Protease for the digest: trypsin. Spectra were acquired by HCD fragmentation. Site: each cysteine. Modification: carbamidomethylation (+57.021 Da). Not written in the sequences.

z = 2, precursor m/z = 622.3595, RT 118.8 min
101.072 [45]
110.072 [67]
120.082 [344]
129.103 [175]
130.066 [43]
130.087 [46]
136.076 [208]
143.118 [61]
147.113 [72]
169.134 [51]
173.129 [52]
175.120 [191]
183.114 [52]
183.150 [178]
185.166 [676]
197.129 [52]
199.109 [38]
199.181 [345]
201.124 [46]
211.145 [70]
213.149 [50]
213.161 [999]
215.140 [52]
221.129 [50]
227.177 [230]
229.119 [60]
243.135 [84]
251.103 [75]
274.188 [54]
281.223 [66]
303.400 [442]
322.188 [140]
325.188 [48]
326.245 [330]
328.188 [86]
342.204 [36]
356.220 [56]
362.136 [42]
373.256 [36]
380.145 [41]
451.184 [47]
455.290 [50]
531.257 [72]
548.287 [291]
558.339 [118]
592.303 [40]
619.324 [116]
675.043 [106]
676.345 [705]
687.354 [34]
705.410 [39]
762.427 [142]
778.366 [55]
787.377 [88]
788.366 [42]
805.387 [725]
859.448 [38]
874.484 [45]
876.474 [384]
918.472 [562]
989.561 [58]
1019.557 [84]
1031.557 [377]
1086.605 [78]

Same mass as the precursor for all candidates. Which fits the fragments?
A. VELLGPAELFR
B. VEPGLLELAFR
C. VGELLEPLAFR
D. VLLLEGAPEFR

Which one? D, VLLLEGAPEFR. Matched fragment ions of the b and y series: 5 for A, 3 for B, 2 for C and 10 for D.

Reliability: 99%
Peak assignments:
120.082 immonium F
175.120 y1
185.166 a2
199.181 int. LL-CO
213.161 b2
215.140 int. LE-CO
227.177 int. LL
243.135 int. LE
322.188 y2
326.245 b3
356.220 int. LLE
531.257 y4-NH3
548.287 y4
619.324 y5
676.345 y6
787.377 y7-H2O
788.366 y7-NH3
805.387 y7
918.472 y8
1031.557 y9